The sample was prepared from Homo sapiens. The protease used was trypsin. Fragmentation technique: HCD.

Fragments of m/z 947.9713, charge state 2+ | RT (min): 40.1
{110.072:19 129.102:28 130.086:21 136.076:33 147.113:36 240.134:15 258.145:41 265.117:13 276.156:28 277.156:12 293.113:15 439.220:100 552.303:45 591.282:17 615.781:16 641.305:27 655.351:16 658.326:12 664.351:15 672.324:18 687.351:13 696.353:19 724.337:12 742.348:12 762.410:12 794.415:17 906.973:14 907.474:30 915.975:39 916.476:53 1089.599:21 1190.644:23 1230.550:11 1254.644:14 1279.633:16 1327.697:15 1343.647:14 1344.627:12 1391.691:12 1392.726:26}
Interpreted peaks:
m/z 110.072: H immonium
m/z 129.102: y1-H2O
m/z 130.086: y1-NH3
m/z 136.076: Y immonium
m/z 147.113: y1
m/z 258.145: y2-H2O
m/z 265.117: int. YE-CO
m/z 276.156: y2
m/z 277.156: int. IY
m/z 293.113: int. YE
m/z 439.220: y3
m/z 552.303: y4
m/z 615.781: b11^2
m/z 641.305: b6
m/z 664.351: y11-CH4SO^2
m/z 672.324: b12^2
m/z 687.351: y11-H2O^2
m/z 696.353: y11^2
m/z 724.337: b7-H2O
m/z 742.348: b7
m/z 762.410: y6-NH3
m/z 794.415: y13^2
m/z 915.975: p-CH4SO^2
m/z 916.476: p-CH4SO^2 13C
m/z 1089.599: y9-CH4SO
m/z 1190.644: y10-CH4SO
m/z 1230.550: b11
m/z 1254.644: y10
m/z 1327.697: y11-CH4SO
m/z 1343.647: b12
m/z 1391.691: y11
m/z 1392.726: b13-CH4SO
Peptide candidates:
* YGSPVHTM(+15.99)VQNIIYEK (very strong)
Modified residues: oxidation on M8 | Chemical formula: C85H131N21O26S | Calculated monoisotopic mass: 1893.9295 Da | Precursor error: -0.8 ppm | Intensity explained: 86% | Species: Homo sapiens